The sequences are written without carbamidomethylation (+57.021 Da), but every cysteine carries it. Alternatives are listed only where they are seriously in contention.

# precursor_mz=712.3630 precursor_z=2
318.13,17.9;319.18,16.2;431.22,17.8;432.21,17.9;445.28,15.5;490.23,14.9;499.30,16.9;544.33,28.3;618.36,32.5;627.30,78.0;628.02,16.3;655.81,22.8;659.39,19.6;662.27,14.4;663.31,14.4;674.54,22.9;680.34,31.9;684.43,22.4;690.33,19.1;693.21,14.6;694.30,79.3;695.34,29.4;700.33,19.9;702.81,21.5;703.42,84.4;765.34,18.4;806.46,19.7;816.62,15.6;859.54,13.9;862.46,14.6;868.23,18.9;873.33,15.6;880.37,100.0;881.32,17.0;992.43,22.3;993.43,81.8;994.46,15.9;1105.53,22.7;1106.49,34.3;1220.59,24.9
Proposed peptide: VAFLLDM(ox)GELDGK
Estimated confidence: near certain, 99%
Formula: C63H102N14O21S; Monoisotopic mass: 1422.7065 Da; Explained intensity: 61%; Cleavages seen: 10 of 12; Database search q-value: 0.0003; Precursor neutral mass: 1422.711 Da; Specificity: one end was not made by the enzyme; Order taken from the database: G8-E9, G12-K13
Annotation:
* 318.13 = b3
* 319.18 = y3
* 431.22 = b4
* 432.21 = y4
* 544.33 = b5
* 618.36 = y6
* 627.30 = y11(2+)
* 659.39 = b6
* 663.31 = y12(2+)
* 703.42 = p-18(2+)
* 765.34 = y7
* 806.46 = b7
* 880.37 = y8
* 881.32 = y8 isotope
* 992.43 = b9
* 993.43 = y9
* 994.46 = y9 isotope
* 1105.53 = b10
* 1106.49 = y10
* 1220.59 = b11

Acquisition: Sample conditions: run type: standard; material: synthetic tryptic peptide pool. Instrument: Orbitrap Fusion ETD, CID. Fragment m/z values are accurate only to about 0.5. Sample: chemically synthesised peptides.